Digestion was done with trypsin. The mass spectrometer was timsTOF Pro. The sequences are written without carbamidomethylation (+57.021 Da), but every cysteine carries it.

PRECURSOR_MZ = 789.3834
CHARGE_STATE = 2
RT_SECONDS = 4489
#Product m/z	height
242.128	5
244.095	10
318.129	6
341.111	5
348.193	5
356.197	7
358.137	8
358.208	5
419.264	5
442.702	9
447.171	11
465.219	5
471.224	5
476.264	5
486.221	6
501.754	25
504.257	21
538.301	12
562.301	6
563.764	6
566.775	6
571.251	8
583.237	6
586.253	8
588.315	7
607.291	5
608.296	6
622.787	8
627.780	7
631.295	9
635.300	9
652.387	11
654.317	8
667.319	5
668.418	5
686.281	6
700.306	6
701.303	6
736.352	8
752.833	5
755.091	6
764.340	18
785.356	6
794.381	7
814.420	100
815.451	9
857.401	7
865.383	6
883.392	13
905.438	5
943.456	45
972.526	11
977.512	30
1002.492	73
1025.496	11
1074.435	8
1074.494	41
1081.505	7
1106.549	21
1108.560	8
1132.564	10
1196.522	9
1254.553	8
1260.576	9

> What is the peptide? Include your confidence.
FGIWMEPEMVNPK
Estimated confidence: very strong, 99%

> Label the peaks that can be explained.
358.208 = y3; 447.171 = internal WME; 476.264 = a4; 504.257 = b4; 571.251 = internal PEMVN; 588.315 = y5; 635.300 = b5; 736.352 = a6; 764.340 = b6; 814.420 = y7; 943.456 = y8; 1074.494 = y9; 1260.576 = y10